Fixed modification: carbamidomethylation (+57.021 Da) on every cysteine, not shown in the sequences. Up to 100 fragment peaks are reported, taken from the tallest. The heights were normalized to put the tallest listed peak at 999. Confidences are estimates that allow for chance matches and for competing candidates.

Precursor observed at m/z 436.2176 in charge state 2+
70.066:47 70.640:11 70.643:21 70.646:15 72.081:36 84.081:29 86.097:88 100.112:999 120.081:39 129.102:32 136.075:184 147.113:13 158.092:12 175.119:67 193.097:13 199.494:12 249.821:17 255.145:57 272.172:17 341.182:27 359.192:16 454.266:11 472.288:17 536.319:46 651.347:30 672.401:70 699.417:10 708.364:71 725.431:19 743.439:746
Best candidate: YGDTFIR
Match probability: 99%
Elemental formula: C40H58N10O12
Monoisotopic mass: 870.4236 Da
Intensity explained: 20%
Backbone bonds with an ion: 4 of 6
Protein's organism: Schistosoma mansoni
Measured neutral mass: 870.421 Da
Stretches of unproven order: T4-I6
What each peak is:
mz,ion
136.08,imm(Y)
86.10,imm(L/I)
708.36,y6
175.12,y1
536.32,y4
120.08,imm(F)
651.35,y5
193.10,a2
158.09,y1-NH3

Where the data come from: The sample comes from Schistosoma mansoni. Conditions of this sample: material: esophageal fragment of adult worm; time: adult, 45 days after mouse infection. For digestion, trypsin was used. Data were collected on Q Exactive HF.